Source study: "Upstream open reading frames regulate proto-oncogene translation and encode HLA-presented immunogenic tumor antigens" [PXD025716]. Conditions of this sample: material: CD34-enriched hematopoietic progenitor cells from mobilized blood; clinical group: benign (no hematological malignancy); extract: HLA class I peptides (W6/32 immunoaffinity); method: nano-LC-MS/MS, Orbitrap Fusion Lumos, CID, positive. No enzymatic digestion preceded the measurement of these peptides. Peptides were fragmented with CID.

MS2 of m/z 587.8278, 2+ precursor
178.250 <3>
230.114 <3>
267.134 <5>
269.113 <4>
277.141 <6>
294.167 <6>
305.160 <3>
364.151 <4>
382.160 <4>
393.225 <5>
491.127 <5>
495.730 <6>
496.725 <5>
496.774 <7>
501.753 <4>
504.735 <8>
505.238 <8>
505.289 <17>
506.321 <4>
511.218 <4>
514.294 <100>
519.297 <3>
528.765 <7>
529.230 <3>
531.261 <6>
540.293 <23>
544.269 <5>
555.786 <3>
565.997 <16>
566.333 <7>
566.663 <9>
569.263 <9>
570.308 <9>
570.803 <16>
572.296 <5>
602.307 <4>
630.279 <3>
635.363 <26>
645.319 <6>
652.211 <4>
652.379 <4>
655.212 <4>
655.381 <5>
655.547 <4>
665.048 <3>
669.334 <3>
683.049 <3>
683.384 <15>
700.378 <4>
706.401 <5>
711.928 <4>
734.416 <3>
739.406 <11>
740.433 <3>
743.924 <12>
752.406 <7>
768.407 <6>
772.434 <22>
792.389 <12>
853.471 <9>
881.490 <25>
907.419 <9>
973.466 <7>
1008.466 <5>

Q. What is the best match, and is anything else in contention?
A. HRIVEAFRF
Confidence: confident

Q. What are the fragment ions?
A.
y4 540.293
y5 669.334
y6 768.407
y7 881.490
y8^2+ 519.297
b2 294.167
b4 506.321
b5 635.363
b6 706.401
b7 853.471
b8^2+ 505.289
y2-NH3 305.160
b2-NH3 277.141
b8-NH3^2+ 496.774